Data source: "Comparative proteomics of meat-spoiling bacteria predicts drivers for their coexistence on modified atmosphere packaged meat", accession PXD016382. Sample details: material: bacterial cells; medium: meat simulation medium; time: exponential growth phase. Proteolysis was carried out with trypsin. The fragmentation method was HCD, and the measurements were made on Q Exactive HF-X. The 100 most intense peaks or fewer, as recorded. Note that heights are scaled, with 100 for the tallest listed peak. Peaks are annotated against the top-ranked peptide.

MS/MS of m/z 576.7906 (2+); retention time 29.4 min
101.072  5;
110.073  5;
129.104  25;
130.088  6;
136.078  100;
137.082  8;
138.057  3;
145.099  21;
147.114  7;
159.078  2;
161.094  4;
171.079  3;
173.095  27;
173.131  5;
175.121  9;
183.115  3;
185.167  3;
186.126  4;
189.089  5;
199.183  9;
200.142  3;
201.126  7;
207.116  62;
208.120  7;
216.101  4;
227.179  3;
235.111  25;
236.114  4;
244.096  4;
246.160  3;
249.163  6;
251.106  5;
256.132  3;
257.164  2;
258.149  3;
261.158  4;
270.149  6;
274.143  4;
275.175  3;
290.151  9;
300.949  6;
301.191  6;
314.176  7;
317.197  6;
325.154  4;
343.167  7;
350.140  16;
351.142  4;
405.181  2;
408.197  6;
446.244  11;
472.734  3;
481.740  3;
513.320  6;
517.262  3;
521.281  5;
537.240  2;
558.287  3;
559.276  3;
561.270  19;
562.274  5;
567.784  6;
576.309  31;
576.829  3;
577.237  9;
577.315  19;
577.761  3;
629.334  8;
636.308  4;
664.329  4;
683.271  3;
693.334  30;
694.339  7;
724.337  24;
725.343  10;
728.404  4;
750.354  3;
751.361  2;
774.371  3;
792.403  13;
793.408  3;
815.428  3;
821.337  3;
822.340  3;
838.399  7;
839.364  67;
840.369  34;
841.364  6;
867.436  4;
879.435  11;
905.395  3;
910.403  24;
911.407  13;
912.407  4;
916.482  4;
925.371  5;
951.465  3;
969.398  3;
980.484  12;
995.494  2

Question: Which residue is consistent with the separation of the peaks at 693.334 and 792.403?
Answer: The residue matching the gap of 99.069 is valine (V), residue mass 99.068.

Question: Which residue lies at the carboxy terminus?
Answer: K = lysine.

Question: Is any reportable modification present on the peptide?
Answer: Yes. To report: oxidation on M9.

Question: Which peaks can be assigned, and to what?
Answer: 147.114 (y1) | 261.158 (y2) | 408.197 (y3) | 521.281 (y4) | 636.308 (y5) | 693.334 (y6) | 792.403 (y7) | 879.435 (y8) | 980.484 (y9) | 173.095 (b2) | 274.143 (b3) | 517.262 (b6) | 129.104 (y1-H2O) | 130.088 (y1-NH3) | 629.334 (y6-CH4SO) | 728.404 (y7-CH4SO) | 916.482 (y9-CH4SO) | 481.740 (y9-H2O++) | 256.132 (b3-H2O) | 343.167 (b4-H2O) | 145.099 (a2) | 567.784 (p-H2O++) | 694.339 (y6 iso1) | 793.408 (y7 iso1)

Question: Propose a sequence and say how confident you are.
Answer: TATSVGDIM[Oxidation]NK
Match confidence: 99%

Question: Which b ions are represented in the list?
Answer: b2, b3 and b6.

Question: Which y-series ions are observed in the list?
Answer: y1, y2, y3, y4, y5, y6, y7, y8 and y9.

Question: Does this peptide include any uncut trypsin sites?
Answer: None were missed.

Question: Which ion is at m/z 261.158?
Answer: m/z 261.158 corresponds to y2, i.e. the last 2 residues (NK), charge 1+.